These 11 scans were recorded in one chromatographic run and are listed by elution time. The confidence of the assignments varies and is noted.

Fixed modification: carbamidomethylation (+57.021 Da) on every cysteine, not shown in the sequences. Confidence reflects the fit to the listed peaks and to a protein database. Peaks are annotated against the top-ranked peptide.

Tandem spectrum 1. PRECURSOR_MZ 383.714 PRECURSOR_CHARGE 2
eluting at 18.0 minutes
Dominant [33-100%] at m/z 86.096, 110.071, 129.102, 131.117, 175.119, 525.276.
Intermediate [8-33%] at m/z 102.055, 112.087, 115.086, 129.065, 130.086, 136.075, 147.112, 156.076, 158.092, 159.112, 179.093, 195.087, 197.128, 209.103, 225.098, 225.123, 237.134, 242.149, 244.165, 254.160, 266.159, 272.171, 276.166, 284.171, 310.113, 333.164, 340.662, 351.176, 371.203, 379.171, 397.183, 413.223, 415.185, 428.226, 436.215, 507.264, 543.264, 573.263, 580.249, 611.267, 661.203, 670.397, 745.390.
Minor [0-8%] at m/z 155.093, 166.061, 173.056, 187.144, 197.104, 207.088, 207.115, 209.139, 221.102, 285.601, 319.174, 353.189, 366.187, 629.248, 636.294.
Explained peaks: 86.096 immonium L/I, 110.071 immonium H, 129.102 y1-H2O, 130.086 y1-NH3, 147.112 y1, 225.123 b2-NH3, 242.149 b2, 266.159 y2-H2O, 284.171 y2, 353.189 y3-H2O, 371.203 y3, 379.171 internal PGSH, 428.226 y4, 507.264 y5-H2O, 525.276 y5
Proposed peptide: LQPGSHK
Confidence in the match: 0.85

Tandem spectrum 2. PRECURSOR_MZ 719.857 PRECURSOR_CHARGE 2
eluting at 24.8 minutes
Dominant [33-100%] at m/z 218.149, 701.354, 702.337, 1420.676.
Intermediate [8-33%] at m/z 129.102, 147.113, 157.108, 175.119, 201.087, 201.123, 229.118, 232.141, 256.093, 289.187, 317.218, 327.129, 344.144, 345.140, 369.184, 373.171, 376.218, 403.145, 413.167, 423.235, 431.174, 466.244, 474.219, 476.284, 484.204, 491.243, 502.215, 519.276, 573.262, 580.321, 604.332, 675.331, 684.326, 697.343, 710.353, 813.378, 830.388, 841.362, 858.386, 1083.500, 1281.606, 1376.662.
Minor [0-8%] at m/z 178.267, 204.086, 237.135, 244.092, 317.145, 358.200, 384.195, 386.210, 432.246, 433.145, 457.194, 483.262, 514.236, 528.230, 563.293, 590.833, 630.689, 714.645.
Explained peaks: -
Proposed peptide: not identified

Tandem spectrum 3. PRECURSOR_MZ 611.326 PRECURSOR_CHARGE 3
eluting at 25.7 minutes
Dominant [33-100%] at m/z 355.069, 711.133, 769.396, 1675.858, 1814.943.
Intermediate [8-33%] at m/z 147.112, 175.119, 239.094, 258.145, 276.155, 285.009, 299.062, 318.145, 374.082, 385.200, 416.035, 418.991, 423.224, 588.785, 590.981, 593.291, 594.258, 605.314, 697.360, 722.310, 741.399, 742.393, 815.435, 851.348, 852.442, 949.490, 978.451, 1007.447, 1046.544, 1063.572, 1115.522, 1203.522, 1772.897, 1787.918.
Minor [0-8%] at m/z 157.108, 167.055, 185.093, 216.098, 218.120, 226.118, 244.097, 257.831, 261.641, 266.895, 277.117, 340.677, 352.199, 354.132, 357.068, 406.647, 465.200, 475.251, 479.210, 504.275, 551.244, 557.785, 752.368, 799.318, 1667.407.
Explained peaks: -
Proposed peptide: not identified

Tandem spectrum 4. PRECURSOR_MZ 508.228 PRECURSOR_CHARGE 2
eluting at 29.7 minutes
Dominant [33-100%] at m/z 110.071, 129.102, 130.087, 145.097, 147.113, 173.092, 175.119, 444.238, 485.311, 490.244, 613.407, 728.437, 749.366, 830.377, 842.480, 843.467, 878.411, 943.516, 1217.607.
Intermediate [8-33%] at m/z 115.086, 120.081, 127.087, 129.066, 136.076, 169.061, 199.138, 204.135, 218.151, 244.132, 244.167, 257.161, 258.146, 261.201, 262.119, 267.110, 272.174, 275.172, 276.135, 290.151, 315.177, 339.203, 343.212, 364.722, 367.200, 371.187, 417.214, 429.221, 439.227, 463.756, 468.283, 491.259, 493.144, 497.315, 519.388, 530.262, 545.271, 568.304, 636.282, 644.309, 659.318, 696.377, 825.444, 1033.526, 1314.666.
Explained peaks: 129.102 y1-H2O, 130.087 y1-NH3, 136.076 immonium Y, 147.113 y1, 169.061 b2-NH3, 367.200 y3, 530.262 y4, 644.309 y5, 830.377 y7
Proposed peptide: GQGENYGYK
Confidence in the match: 0.90
Likely interfering peptide: ATNDKPLQK [z=2] - 173.092 b2, 275.172 y2, 485.311 y4, 613.407 y5, 728.437 y6, 842.480 y7

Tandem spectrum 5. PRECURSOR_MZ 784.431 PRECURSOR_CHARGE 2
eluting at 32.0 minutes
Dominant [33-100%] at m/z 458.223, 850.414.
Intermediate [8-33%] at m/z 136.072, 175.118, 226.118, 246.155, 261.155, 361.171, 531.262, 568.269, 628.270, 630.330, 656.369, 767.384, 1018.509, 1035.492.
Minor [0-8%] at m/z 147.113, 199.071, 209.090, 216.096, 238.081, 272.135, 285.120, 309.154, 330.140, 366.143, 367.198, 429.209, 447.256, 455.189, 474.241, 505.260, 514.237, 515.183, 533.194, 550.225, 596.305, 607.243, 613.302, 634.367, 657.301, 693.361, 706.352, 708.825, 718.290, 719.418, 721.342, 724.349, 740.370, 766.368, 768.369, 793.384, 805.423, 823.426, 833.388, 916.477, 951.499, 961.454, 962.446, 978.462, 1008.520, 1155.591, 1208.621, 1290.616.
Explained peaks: 147.113 y1, 261.155 y2, 447.256 y4, 596.305 b13-NH3++, 805.423 b9-H2O, 951.499 b10, 1008.520 b11
Proposed peptide: KAAAAHSSVQGISVNK
Confidence in the match: 0.90

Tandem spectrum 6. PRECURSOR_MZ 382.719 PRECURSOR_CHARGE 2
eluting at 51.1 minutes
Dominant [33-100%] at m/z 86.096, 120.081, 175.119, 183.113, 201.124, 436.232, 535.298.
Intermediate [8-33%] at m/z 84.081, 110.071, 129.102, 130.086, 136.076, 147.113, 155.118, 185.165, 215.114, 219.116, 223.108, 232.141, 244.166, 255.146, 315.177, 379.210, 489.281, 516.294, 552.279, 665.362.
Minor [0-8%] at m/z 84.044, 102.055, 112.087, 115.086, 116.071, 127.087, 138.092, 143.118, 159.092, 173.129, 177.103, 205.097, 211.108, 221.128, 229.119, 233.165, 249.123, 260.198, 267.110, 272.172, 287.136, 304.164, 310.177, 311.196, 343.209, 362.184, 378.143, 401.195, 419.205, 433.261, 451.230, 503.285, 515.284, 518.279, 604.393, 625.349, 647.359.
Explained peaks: -
Proposed peptide: none found

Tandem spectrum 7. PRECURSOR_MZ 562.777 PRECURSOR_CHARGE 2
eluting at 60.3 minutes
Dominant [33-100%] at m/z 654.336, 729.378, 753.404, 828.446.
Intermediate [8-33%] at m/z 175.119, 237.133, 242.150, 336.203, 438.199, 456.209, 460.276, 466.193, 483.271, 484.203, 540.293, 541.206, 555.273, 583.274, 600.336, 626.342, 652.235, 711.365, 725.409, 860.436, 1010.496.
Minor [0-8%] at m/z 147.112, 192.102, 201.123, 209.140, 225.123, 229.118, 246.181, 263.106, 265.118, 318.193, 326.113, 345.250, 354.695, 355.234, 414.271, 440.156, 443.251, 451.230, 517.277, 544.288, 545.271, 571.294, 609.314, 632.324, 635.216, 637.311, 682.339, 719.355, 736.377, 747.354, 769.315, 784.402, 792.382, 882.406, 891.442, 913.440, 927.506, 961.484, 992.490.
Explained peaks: 147.112 y1, 265.118 b2, 632.324 y5, 747.354 y6, 860.436 y7, 961.484 y8
Proposed peptide: YTLDLENEK
Confidence in the match: 0.80

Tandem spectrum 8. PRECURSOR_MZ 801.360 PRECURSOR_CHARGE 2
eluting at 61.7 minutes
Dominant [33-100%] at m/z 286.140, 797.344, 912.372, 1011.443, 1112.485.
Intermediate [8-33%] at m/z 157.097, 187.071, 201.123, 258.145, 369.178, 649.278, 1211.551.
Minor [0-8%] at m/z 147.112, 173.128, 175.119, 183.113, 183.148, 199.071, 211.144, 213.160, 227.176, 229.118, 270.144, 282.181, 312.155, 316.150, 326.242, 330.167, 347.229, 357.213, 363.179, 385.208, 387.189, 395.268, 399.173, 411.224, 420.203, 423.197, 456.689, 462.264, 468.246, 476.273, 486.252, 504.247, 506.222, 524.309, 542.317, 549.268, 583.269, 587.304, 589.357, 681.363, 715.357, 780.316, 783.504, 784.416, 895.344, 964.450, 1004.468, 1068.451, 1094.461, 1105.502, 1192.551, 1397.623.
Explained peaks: -
Proposed peptide: not identified

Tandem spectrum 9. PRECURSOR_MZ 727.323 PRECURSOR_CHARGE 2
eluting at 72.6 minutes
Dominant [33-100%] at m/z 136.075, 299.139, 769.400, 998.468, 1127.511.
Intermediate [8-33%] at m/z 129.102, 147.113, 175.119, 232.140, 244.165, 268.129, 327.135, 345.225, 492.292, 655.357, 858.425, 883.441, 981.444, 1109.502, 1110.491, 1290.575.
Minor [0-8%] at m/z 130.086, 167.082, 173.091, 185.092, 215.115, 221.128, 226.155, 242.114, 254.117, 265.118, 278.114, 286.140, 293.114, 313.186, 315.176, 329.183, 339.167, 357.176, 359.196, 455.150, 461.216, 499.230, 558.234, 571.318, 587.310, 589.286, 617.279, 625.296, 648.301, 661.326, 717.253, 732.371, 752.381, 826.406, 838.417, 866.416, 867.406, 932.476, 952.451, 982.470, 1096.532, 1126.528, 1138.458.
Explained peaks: -
Proposed peptide: none found

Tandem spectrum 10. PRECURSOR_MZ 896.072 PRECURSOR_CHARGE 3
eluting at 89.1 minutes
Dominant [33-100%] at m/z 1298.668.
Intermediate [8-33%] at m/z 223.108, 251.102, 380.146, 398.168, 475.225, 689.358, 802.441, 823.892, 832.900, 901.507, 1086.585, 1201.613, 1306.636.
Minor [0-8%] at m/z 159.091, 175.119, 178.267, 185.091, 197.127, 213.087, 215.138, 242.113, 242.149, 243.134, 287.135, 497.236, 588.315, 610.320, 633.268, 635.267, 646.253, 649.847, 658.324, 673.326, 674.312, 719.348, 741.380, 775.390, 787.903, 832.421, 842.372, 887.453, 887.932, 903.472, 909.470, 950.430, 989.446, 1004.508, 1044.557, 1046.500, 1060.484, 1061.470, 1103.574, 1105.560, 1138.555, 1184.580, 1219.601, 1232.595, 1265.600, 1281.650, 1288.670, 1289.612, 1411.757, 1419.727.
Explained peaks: -
Proposed peptide: none found

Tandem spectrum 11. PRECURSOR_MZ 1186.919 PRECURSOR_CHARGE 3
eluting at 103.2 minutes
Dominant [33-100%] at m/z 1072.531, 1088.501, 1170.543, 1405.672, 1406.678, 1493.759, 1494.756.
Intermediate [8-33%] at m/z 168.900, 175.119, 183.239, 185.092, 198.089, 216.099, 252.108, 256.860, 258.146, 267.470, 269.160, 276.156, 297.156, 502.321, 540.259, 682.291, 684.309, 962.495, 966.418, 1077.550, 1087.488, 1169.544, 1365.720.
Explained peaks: -
Proposed peptide: not identified

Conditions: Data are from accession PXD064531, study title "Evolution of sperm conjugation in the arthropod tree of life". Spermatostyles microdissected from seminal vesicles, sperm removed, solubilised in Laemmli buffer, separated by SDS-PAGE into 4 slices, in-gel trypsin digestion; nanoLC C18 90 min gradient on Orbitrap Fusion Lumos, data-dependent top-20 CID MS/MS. The sample: organism: Cuerna striata; material: spermatostyles (pooled from several males); extract: SDS-PAGE gel slice, in-gel tryptic digest; fraction: gel slice 4. Proteins were digested with trypsin. Measurements were performed with Orbitrap Fusion Lumos as the instrument.